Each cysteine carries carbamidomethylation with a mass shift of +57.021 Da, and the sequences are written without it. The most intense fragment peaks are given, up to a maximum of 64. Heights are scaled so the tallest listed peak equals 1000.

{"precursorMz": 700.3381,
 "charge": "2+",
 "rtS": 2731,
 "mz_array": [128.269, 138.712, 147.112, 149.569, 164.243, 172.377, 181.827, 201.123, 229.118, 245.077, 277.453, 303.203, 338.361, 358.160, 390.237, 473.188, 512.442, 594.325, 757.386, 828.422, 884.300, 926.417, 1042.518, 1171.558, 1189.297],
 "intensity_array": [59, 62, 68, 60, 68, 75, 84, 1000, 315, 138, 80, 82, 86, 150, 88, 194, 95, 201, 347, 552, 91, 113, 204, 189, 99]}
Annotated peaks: 147.112 is y1; 303.203 is y3; 390.237 is y4; 594.325 is y6; 757.386 is y7; 828.422 is y8; 1042.518 is y10; 1171.558 is y11; 229.118 is b2; 358.160 is b3; 473.188 is b4; 201.123 is a2; 245.077 is internal ED
Match: DLEDVAYGFSGVK
Certainty: 0.99
PTMs: none; Error: -3.6 ppm; Backbone bonds with an ion: 9 of 12; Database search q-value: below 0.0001; Protein: Ribonuclease Y (rny, A5FNQ7); Protein's organism: Flavobacterium johnsoniae; Order not fixed by the main ion series: D1-L2, G8-F9, G11-V12

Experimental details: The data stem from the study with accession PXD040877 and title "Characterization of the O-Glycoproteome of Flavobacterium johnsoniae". The analysed material came from Flavobacterium johnsoniae UW101. The sample: strain: UW101; extract: SDS-PAGE gel bands, trypsin digest. Digestion: trypsin. Instrument used: Orbitrap Fusion Lumos.